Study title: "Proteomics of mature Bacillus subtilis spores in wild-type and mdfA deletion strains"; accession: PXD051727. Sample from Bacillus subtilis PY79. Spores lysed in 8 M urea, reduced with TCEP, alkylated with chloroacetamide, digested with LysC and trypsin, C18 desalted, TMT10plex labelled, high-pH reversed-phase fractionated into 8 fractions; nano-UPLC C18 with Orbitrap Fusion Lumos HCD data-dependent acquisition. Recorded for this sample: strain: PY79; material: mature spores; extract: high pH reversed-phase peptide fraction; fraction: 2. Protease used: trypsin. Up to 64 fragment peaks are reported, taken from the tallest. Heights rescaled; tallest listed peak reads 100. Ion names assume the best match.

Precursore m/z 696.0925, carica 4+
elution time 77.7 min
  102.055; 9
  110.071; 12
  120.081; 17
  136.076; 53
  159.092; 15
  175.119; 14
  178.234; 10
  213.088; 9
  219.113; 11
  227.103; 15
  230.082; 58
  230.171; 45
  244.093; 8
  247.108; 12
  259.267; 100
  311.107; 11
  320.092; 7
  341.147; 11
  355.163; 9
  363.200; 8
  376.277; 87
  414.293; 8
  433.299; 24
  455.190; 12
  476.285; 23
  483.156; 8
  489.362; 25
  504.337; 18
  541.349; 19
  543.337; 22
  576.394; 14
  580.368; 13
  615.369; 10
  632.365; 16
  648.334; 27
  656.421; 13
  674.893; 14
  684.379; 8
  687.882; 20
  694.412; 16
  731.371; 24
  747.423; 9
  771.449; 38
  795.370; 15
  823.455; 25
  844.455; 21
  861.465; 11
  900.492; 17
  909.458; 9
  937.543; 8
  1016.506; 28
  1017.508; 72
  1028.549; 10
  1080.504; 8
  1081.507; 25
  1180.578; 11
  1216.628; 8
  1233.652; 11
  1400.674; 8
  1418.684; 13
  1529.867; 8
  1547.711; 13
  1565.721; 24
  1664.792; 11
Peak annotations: 376.277 [y1 +K[TMT6plex]]; 504.337 [y2 +Q]; 747.423 [y4 +DQ]; 861.465 [y5 +N]; 414.293 [b2 +[TMT6plex]-IA]; 543.337 [b3 +E]; 656.421 [b4 +L]; 771.449 [b5 +D]; 900.492 [b6 +E]; 1028.549 [b7 +Q]; 615.369 [y3-NH3]; 102.055 [E immonium]; 120.081 [F immonium]; 159.092 [W immonium]; 230.171 [cleaved tag]
Leading candidate: [TMT6plex]-IAELDEQM[Oxidation]ADPEFWNDQQK[TMT6plex] [98%]
Elemental formula: C116[13C]8H187N27[15N]2O41S | Monoisotopic mass: 2780.3369 Da | Mass error: +1.4 ppm | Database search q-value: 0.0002 | Protein: Peptide chain release factor 2 (prfB, P28367) | Residues: 33-51 | Protein's organism: Bacillus subtilis | Measured neutral mass: 2780.341 Da